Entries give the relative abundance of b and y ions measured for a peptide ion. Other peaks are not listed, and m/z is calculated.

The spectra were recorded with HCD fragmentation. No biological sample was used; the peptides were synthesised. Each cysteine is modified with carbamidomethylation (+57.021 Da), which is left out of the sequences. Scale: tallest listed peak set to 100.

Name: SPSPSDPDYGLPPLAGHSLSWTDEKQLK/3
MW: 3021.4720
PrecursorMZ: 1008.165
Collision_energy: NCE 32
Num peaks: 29
147.113 8 y1
185.092 39 b2
260.197 7 y2
272.124 27 b3
388.255 12 y3
456.209 6 b5
516.350 10 y4
571.236 31 b6
645.393 14 y5
736.381 5 y12++
760.420 6 y6
764.891 4 y13++
783.316 3 b8
861.468 9 y7
905.478 7 y16++
954.005 100 y17++
1003.400 4 b10
1010.547 5 y18++
1039.057 10 y19++
1047.547 6 y8
1116.484 14 b11
1120.589 9 y20++
1134.579 14 y9
1226.629 26 y22++
1247.663 8 y10
1334.695 12 y11
1376.185 5 y25++
1528.775 9 y13
1907.002 7 y17

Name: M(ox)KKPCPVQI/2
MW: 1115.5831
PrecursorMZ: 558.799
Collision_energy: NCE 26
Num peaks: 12
132.102 3 y1
260.160 34 y2
276.138 12 b2
404.233 8 b3
429.222 31 b7++
456.282 10 y4
493.252 100 b8++
661.316 11 b5
713.365 14 y6
841.460 14 y7
857.437 61 b7
985.496 6 b8

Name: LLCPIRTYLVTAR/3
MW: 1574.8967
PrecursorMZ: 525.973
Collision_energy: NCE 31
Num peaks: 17
175.119 3 y1
223.640 1 y4++
227.175 7 b2
246.156 1 y2
347.204 3 y3
387.206 3 b3
446.272 4 y4
490.288 2 y8++
546.830 2 y9++
559.356 3 y5
595.356 66 y10++
675.372 100 y11++
722.420 1 y6
731.914 20 y12++
823.467 2 y7
854.492 1 b7
1017.555 1 b8

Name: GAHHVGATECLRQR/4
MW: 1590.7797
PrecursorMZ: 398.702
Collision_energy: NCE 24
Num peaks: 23
129.066 5 b2
175.119 3 y1
202.095 5 b4++
251.630 7 b5++
266.125 6 b3
280.140 10 b6++
303.178 1 y2
315.659 5 b7++
321.499 2 y7+++
366.183 1 b8++
397.208 4 y10+++
403.184 25 b4
431.222 12 y6++
442.895 17 y11+++
481.745 30 y7++
488.581 60 y12+++
502.252 2 b5
512.260 3 y13+++
517.264 28 y8++
545.775 100 y9++
559.274 2 b6
595.309 16 y10++
663.838 8 y11++

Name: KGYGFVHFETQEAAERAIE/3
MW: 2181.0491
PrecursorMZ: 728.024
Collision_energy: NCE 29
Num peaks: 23
136.074 6 immonium Y
148.060 17 y1
395.206 10 b7++
468.740 4 b8++
488.283 100 y4
533.261 9 b9++
583.785 8 b10++
647.814 7 b11++
652.345 8 b6
688.362 11 y6
712.336 11 b12++
747.854 4 b13++
759.400 18 y7
765.863 8 y13++
789.404 13 b7
888.442 12 y8
936.473 4 b8
961.463 4 b17++
1016.501 6 y9
1018.005 4 b18++
1027.484 11 y18++
1117.548 8 y10
1246.591 4 y11

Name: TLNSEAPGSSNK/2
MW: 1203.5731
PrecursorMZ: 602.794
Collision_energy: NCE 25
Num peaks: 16
147.113 2 y1
215.139 66 b2
261.156 2 y2
329.182 17 b3
348.188 4 y3
416.214 7 b4
435.220 2 y4
492.241 6 y5
495.728 25 y10++
545.257 12 b5
589.294 92 y6
616.294 11 b6
660.331 51 y7
789.374 24 y8
876.406 41 y9
990.449 100 y10

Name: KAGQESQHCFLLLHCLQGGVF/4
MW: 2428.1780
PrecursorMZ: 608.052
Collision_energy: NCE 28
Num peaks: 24
166.086 100 y1
200.139 1 b2
265.155 5 y2
433.709 3 b8++
513.725 7 b9++
550.612 3 b14+++
587.259 10 b10++
603.956 20 b15+++
641.650 12 b16+++
643.801 8 b11++
684.336 24 b17+++
700.343 10 b12++
703.344 25 b18+++
722.351 43 b19+++
729.353 5 b7
755.374 2 b20+++
756.885 6 b13++
825.414 6 b14++
866.411 4 b8
905.430 6 b15++
961.972 14 b16++
1026.001 5 b17++
1054.512 3 b18++
1083.023 41 b19++

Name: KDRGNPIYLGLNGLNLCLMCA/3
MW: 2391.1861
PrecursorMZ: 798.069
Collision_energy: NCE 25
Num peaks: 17
250.086 92 y2
381.126 18 y3
391.219 5 b7++
472.751 9 b8++
494.210 4 y4
529.293 14 b9++
557.804 6 b10++
571.295 6 b5
614.346 9 b11++
671.367 8 b12++
756.420 10 b14++
781.432 6 b7
813.442 15 b15++
869.984 20 b16++
949.999 39 b17++
1006.541 74 b18++
1072.061 100 b19++

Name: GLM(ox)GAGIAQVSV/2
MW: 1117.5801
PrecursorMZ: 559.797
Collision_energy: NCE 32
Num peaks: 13
118.086 25 y1
171.113 13 b2
205.118 100 y2
304.187 10 y3
318.148 8 b3
375.170 5 b4
432.245 3 y4
446.207 22 b5
503.228 16 b6
616.312 33 b7
687.349 23 b8
815.408 23 b9
914.476 4 b10

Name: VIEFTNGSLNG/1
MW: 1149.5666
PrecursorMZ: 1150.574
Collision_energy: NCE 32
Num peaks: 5
190.082 18 y2
213.160 82 b2
342.202 100 b3
390.198 30 y4
848.415 26 b8